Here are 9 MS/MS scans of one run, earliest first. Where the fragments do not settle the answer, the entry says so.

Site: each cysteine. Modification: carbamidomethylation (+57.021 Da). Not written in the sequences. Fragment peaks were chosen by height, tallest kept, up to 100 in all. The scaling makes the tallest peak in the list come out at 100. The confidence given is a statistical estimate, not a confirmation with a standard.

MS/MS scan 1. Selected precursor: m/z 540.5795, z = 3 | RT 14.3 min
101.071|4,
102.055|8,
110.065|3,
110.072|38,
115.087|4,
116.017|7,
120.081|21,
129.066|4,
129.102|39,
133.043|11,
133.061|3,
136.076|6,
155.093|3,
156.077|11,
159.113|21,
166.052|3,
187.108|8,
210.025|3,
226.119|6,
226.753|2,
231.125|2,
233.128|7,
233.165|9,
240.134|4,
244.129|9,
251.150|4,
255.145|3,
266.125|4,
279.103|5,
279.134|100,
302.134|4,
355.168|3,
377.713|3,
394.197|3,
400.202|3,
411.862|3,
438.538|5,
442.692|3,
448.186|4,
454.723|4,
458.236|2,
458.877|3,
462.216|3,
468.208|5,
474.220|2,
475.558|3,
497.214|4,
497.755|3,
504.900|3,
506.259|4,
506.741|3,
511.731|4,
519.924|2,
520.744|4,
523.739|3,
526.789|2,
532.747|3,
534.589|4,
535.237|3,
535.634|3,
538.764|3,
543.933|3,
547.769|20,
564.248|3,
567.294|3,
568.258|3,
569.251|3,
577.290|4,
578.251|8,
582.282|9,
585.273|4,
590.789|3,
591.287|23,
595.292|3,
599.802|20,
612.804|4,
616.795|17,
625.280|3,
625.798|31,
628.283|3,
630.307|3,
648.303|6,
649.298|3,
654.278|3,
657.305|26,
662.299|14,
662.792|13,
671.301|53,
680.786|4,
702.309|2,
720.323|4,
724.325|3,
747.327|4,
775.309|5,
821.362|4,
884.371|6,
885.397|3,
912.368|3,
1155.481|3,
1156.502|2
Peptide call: SVDKHGRQADSCPY, 85% or another sequence or form, 15%
Assignments:
  279.134 y2
  187.108 b2
  302.134 b3
  567.294 b5
  547.769 b10^2
  591.287 b11^2
  671.301 b12^2
  538.764 b10-H2O^2
  582.282 b11-H2O^2
  662.299 b12-H2O^2
  662.792 b12-NH3^2
  159.113 a2
  244.129 internal DK
  101.071 imm(Q)
  110.072 imm(H)
  133.043 imm(C(cam))
  136.076 imm(Y)

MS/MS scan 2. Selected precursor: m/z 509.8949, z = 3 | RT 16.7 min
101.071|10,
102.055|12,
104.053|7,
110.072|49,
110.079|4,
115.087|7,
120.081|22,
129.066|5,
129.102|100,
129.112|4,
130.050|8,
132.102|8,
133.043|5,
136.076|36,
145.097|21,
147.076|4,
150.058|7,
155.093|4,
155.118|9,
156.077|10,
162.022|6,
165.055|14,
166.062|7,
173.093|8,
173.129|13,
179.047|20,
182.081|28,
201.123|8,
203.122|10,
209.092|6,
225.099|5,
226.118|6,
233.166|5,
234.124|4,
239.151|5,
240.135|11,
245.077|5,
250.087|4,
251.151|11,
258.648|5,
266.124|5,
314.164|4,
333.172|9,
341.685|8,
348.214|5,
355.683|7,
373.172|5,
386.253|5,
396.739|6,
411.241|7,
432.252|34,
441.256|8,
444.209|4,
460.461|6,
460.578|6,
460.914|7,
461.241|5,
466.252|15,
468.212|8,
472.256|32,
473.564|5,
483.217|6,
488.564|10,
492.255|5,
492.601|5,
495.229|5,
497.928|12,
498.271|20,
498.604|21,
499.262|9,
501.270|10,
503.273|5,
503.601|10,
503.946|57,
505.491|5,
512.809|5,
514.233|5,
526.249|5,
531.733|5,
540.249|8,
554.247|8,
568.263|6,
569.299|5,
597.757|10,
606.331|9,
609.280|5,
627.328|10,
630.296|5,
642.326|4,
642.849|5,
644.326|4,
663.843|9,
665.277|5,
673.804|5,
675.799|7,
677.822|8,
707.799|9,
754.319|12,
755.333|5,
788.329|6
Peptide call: LDRNQM[Oxidation]AEKDEY, 90%
Assignments:
  182.081 y1
  554.247 y4
  754.319 y6
  707.799 y11^2
  499.262 b4
  314.164 b5^2
  609.280 b10^2
  673.804 b11^2
  665.277 y5-H2O
  675.799 y11-CH4SO^2
  201.123 a2
  488.564 precursor-CH4SO^3
  101.071 imm(Q)
  102.055 imm(E)
  104.053 imm(M)
  129.112 imm(R)
  136.076 imm(Y)

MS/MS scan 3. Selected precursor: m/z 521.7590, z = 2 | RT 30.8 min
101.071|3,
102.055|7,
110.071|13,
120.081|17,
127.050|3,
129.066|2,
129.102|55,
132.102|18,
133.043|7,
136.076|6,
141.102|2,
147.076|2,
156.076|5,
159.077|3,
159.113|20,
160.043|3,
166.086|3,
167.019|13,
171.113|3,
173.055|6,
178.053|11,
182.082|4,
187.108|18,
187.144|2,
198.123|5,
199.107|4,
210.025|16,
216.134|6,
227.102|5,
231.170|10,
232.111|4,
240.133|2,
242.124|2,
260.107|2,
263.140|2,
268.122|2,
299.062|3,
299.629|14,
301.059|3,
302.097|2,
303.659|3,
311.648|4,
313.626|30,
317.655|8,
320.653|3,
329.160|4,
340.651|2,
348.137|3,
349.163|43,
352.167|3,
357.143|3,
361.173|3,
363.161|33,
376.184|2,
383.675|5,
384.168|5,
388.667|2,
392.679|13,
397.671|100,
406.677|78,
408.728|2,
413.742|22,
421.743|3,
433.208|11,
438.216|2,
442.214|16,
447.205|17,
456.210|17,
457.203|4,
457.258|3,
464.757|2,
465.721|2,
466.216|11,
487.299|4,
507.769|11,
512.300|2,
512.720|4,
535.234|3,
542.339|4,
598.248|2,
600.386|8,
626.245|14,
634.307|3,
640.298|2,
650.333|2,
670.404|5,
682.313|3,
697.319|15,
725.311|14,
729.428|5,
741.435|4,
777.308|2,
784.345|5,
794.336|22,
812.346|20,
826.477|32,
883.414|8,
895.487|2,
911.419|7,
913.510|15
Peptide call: GDRHCVSVL, 95%
Assignments:
  132.102 y1
  231.170 y2
  173.055 b2
  329.160 b3
  466.216 b4
  626.245 b5
  313.626 b5^2
  725.311 b6
  363.161 b6^2
  812.346 b7
  406.677 b7^2
  911.419 b8
  456.210 b8^2
  794.336 b7-H2O
  397.671 b7-H2O^2
  447.205 b8-H2O^2
  598.248 a5
  697.319 a6
  883.414 a8
  159.113 internal VS-CO
  187.108 internal VS
  232.111 internal CV-CO
  260.107 internal CV
  110.071 imm(H)
  133.043 imm(C(cam))

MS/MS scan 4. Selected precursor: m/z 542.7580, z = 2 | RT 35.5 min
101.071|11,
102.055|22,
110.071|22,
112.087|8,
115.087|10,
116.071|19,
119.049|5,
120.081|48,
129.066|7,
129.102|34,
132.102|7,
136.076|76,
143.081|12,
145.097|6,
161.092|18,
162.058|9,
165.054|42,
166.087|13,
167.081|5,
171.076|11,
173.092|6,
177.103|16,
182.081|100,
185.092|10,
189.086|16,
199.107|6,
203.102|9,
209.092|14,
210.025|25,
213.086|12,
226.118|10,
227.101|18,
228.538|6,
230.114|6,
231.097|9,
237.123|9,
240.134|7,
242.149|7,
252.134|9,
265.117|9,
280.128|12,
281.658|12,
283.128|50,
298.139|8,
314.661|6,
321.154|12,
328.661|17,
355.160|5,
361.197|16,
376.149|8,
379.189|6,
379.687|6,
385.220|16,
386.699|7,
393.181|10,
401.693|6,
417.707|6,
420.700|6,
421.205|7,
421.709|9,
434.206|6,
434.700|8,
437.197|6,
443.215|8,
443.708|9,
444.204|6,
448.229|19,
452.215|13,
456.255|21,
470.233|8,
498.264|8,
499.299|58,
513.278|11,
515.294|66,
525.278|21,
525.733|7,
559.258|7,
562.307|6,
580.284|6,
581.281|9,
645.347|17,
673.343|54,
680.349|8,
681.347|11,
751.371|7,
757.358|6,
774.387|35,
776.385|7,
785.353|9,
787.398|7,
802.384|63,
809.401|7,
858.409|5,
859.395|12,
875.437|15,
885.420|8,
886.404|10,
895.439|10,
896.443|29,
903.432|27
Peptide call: GFRSPQETY, 90%
Assignments:
  182.081 y1
  283.128 y2
  361.197 b3
  448.229 b4
  673.343 b6
  802.384 b7
  401.693 b7^2
  903.432 b8
  452.215 b8^2
  265.117 y2-H2O
  328.661 b6-NH3^2
  785.353 b7-NH3
  393.181 b7-NH3^2
  885.420 b8-H2O
  886.404 b8-NH3
  443.215 b8-H2O^2
  443.708 b8-NH3^2
  177.103 a2
  645.347 a6
  774.387 a7
  875.437 a8
  355.160 internal PQE
  101.071 imm(Q)
  102.055 imm(E)
  112.087 imm(R-NH3)
  120.081 imm(F)
  136.076 imm(Y)

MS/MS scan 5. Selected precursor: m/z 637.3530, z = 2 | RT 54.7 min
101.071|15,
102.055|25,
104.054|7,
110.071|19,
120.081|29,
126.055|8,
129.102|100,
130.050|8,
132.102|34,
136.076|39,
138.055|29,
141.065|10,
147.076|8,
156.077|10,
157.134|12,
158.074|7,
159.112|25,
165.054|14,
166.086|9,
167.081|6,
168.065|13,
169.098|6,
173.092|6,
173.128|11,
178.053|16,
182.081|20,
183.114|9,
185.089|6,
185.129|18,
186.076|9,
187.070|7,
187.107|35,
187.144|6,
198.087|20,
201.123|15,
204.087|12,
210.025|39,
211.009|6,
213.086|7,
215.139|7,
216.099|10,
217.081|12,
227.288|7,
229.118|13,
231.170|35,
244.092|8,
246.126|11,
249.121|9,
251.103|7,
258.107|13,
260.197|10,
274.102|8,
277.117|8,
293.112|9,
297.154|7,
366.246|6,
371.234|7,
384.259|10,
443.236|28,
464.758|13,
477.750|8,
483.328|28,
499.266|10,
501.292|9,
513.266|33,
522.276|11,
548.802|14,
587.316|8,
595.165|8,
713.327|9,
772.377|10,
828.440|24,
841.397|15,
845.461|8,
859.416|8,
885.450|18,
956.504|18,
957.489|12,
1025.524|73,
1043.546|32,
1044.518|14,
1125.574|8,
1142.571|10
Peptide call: IAKAVSEEGASVL, 99%
Assignments:
  132.102 y1
  231.170 y2
  185.129 b2
  384.259 b4
  483.328 b5
  828.440 b8
  443.236 b9^2
  956.504 b10
  1043.546 b11
  522.276 b11^2
  371.234 y4-H2O
  366.246 b4-H2O
  1025.524 b11-H2O
  513.266 b11-H2O^2
  1125.574 b12-NH3
  157.134 a2
  198.087 internal GAS-H2O
  216.099 internal GAS
  258.107 internal EGA
  102.055 imm(E)

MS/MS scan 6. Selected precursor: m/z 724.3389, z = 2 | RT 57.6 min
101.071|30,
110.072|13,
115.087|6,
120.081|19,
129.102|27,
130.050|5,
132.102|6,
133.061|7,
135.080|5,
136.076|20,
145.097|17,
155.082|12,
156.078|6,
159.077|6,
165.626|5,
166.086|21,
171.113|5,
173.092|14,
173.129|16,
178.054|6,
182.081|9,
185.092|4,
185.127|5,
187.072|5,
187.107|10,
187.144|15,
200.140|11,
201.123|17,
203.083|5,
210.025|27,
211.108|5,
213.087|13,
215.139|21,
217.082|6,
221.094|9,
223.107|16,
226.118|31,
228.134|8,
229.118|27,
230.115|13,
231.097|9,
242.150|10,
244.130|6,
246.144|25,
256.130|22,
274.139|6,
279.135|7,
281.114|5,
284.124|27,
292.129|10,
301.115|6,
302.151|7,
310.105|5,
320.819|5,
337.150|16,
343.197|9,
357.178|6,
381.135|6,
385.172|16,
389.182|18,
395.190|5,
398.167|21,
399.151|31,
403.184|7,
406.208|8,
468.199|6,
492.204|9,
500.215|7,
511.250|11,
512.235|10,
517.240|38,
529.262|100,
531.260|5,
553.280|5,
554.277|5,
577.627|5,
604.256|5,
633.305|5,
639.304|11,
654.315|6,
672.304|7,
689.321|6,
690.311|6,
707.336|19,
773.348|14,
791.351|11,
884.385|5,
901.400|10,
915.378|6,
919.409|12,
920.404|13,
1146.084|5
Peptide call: TATEPQYQPGENL, 99%
Assignments:
  132.102 y1
  246.144 y2
  529.262 y5
  173.092 b2
  274.139 b3
  403.184 b4
  791.351 b7
  919.409 b8
  228.134 y2-H2O
  229.118 y2-NH3
  357.178 y3-H2O
  511.250 y5-H2O
  512.235 y5-NH3
  639.304 y6-H2O
  155.082 b2-H2O
  256.130 b3-H2O
  385.172 b4-H2O
  773.348 b7-H2O
  901.400 b8-H2O
  145.097 a2
  284.124 internal PGE
  301.115 internal GEN
  389.182 internal PQY
  398.167 internal PGEN
  517.240 internal PQYQ
  101.071 imm(Q)
  136.076 imm(Y)
  920.404 b8+i

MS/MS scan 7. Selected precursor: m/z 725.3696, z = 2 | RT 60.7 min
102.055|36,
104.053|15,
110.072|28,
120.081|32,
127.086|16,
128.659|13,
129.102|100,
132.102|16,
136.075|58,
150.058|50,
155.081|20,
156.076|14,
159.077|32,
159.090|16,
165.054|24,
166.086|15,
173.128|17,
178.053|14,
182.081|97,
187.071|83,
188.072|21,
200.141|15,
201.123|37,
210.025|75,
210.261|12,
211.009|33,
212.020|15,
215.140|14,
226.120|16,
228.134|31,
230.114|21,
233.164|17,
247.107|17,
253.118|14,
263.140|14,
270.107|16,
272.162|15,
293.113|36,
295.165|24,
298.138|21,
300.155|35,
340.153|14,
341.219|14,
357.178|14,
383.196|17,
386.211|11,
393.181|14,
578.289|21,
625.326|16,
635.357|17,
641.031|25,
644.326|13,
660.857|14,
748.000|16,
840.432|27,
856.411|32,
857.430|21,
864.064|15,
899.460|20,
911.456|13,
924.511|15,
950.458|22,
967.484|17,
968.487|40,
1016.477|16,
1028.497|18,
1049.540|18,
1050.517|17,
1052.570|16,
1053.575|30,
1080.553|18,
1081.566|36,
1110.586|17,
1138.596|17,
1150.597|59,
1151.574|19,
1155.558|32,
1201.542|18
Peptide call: DAITVDRQQQLY, 98%
Assignments:
  182.081 y1
  295.165 y2
  950.458 y7
  1049.540 y8
  1150.597 y9
  187.071 b2
  300.155 b3
  899.460 b8
  1155.558 b10
  578.289 b10^2
  383.196 b4-H2O
  159.077 a2
  272.162 a3
  136.075 imm(Y)

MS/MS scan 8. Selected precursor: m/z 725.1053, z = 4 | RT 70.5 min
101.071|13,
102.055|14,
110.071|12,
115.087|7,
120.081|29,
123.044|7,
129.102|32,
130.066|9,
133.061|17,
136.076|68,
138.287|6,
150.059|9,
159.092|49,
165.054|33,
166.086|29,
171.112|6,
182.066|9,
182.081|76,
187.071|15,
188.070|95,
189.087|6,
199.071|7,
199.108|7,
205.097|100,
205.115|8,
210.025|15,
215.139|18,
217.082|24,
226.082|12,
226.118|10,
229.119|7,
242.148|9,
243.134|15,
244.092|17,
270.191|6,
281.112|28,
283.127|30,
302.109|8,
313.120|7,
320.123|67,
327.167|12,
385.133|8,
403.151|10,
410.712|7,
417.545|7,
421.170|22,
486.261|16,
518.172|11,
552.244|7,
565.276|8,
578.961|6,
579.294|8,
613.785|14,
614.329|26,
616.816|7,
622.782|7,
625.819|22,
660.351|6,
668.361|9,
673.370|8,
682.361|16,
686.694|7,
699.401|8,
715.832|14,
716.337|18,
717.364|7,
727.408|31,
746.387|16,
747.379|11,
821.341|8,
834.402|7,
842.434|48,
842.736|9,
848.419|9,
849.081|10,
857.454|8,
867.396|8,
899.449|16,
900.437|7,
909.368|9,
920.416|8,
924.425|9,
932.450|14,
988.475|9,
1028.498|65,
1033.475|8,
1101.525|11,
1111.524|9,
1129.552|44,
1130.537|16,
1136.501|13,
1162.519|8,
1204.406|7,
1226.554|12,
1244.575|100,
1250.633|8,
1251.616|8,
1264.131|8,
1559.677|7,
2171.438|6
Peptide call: not identified

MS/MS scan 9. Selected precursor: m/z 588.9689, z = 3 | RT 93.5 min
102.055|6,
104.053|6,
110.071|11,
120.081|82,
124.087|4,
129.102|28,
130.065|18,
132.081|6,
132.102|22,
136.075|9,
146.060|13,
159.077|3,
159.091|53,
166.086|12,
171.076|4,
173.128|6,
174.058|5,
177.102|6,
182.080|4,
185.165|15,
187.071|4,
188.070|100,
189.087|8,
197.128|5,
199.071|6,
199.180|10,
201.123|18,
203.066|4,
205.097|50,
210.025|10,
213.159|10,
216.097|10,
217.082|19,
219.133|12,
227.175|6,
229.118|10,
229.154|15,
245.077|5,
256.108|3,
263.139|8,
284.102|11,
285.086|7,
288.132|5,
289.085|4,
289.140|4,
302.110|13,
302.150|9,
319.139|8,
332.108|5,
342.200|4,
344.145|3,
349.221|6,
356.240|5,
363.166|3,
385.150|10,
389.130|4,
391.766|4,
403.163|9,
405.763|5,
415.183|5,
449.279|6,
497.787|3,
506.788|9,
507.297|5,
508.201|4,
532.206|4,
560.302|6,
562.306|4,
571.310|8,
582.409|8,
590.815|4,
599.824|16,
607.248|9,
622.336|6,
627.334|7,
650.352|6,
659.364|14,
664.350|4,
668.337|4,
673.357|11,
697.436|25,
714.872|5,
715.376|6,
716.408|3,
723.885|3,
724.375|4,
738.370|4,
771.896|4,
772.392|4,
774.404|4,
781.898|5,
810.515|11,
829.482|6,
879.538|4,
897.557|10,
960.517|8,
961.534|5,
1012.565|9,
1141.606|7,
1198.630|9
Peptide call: no peptide assigned

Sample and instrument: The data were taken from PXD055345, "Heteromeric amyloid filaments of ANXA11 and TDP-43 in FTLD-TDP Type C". Sampled organism(s): Homo sapiens. The sample: material: prefrontal cortex, sarkosyl-insoluble filament extract; clinical group: FTLD-TDP type C; extract: sarkosyl-insoluble, chymotrypsin digest; fraction: 1. The protease here was chymotrypsin. The peptide ions were fragmented by HCD; the mass spectrometer was Q Exactive Plus.